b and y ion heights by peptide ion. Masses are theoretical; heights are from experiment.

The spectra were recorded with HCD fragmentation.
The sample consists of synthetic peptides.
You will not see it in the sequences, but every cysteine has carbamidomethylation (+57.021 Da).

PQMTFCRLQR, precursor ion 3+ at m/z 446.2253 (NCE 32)
175.1190	24 "y1"
226.1186	18 "b2"
303.1775	4 "y2"
357.1591	1 "b3"
366.7003	3 "y5^2"
416.2616	6 "y3"
440.2345	8 "y6^2"
490.7584	21 "y7^2"
556.2786	93 "y8^2"
620.3079	100 "y9^2"

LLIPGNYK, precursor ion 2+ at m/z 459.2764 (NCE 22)
227.1754	69 "b2"
289.6503	4 "y5^2"
340.2595	12 "b3"
346.1923	13 "y6^2"
481.2405	2 "y4"
578.2933	100 "y5"
691.3774	42 "y6"
804.4614	4 "y7"

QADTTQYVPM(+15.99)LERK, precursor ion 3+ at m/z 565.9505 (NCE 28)
147.1128	5 "y1"
200.1030	5 "b2"
303.2139	3 "y2"
395.2180	68 "y6^2"
432.2565	2 "y3"
444.7522	9 "y7^2"
526.2839	14 "y8^2"
545.3406	3 "y4"
590.3132	14 "y9^2"
640.8370	24 "y10^2"
645.2839	14 "b6"
691.3608	7 "y11^2"
692.3760	6 "y5"
748.8743	15 "y12^2"
784.3929	7 "y13^2"
789.4287	100 "y6"
808.3472	10 "b7"
888.4971	6 "y7"
1051.5604	6 "y8"

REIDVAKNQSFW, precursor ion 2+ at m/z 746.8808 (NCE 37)
205.0972	31 "y1"
286.1510	8 "b2"
352.1656	15 "y2"
399.2350	6 "b3"
406.7349	3 "b7^2"
463.7563	16 "b8^2"
514.2620	100 "b4"
527.7856	5 "b9^2"
571.3016	4 "b10^2"
613.3304	58 "b5"
644.8359	4 "b11^2"
684.3675	97 "b6"
809.3940	3 "y6"
812.4625	42 "b7"
926.5054	16 "b8"
1054.5640	6 "b9"
1141.5961	6 "b10"

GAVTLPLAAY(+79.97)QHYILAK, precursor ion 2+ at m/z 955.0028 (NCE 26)
147.1128	4 "y1"
218.1499	5 "y2"
228.1343	4 "b3"
329.1819	19 "b4"
331.2340	5 "y3"
442.2660	18 "b5"
734.3734	89 "y12^2"
790.9155	16 "y13^2"
841.4393	20 "y14^2"
890.9735	3 "y15^2"
1115.5286	13 "y8"
1186.5657	19 "y9"
1257.6028	15 "y10"
1467.7396	100 "y12"
1580.8236	4 "y13"

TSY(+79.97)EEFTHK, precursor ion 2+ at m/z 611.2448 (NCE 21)
147.1128	25 "y1"
189.0870	38 "b2"
284.1717	13 "y2"
385.2194	25 "y3"
432.1166	16 "b3"
517.2050	100 "y7^2"
532.2878	23 "y4"
538.1921	6 "b8^2"
560.7210	85 "y8^2"
561.1592	21 "b4"
661.3304	21 "y5"
690.2018	25 "b5"
790.3730	34 "y6"
837.2703	6 "b6"
1033.4027	81 "y7"
1075.3768	26 "b8"